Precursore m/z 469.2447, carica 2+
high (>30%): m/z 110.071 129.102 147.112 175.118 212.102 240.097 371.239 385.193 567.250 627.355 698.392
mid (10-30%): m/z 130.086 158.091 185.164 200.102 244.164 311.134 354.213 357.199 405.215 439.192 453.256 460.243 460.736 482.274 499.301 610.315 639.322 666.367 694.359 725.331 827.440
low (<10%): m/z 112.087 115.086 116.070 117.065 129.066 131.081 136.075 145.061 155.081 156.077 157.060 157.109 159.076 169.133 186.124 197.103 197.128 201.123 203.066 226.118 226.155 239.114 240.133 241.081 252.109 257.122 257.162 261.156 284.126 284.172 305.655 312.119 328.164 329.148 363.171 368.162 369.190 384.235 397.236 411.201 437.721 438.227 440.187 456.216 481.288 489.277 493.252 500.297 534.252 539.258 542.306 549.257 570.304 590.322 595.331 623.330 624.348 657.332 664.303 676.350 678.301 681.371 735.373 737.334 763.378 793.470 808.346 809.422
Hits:
1) QE(-18.01)AQQPVR, probability 90%
Formula: C39H64N14O13; Mass error: -3.1 ppm; Explained intensity: 48%; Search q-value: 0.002; Observed mass: 936.475 Da; Stretches of unproven order: none
Labelled peaks: 112.087 -> imm(R-NH3), 157.109 -> y1-H2O+, 158.091 -> y1-NH3+, 169.133 -> internal-PV-CO, 175.118 -> y1+, 197.128 -> internal-PV, 200.102 -> internal-AQ, 212.102 -> a2+, 226.118 -> internal-QP, 240.097 -> b2+, 257.122 -> internal-QQ, 257.162 -> y2-NH3+, 311.134 -> b3+, 354.213 -> y3-NH3+, 371.239 -> y3+, 405.215 -> y7++, 439.192 -> b4+, 460.243 -> parent-H2O++, 460.736 -> parent-NH3++, 481.288 -> y4-H2O+, 482.274 -> y4-NH3+, 499.301 -> y4+, 539.258 -> a5+, 567.250 -> b5+, 627.355 -> y5+, 664.303 -> b6+, 681.371 -> y6-NH3+, 698.392 -> y6+, 809.422 -> y7+

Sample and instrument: The digestion used trypsin. Instrument: Orbitrap Exploris 480, HCD.